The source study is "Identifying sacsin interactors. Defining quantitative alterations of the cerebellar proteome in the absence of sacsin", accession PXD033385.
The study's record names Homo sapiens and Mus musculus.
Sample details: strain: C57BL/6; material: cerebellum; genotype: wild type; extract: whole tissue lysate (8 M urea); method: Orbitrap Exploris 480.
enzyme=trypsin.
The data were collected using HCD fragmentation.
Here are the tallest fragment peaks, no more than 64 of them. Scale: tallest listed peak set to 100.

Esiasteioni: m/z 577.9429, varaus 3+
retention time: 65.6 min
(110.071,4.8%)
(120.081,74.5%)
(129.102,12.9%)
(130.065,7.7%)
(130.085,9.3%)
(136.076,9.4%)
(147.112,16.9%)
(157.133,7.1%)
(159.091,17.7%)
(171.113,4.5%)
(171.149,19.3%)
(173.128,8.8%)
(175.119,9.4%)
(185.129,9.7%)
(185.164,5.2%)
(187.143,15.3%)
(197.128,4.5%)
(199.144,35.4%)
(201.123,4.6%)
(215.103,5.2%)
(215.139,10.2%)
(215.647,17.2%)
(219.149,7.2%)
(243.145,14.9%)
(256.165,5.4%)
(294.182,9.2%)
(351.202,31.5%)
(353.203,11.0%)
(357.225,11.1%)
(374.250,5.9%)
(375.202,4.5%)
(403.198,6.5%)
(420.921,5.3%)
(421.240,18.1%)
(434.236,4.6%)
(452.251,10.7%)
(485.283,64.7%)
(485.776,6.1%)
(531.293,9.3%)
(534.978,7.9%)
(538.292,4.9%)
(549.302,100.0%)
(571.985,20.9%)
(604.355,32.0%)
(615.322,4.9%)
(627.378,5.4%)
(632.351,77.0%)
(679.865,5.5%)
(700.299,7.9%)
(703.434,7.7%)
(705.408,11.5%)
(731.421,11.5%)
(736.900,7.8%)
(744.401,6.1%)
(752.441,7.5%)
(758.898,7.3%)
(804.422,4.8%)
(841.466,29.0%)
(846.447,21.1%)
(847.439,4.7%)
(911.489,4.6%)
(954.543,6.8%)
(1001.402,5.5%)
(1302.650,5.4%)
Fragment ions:
147.112	y(1) +K
294.182	y(2) +F
351.202	y(3) +G
452.251	y(4) +T
549.302	y(5) +P
700.299	y(6) +C[Trioxidation]
1001.402	y(8) +DW
357.225	b(3) +RSI
485.283	b(4) +Q
243.145	b(4)^2+
632.351	b(5) +F
731.421	b(6) +V
846.447	b(7) +D
129.102	y(1)-H2O
130.085	y(1)-NH3
434.236	y(4)-H2O
531.293	y(5)-H2O
615.322	b(5)-NH3
604.355	a(5)
173.128	int SI-CO
201.123	int SI
215.103	int VD
375.202	int QFV
403.198	int PTGF
120.081	imm F
159.091	imm W
Top candidate: RSIQFVDWC[Trioxidation]PTGFK [probable]
Modified residues: trioxidation on C9; Chemical formula: C78H114N20O23S; Monoisotopic mass: 1730.8086 Da; Error: -1.0 ppm; Intensity explained: 61%; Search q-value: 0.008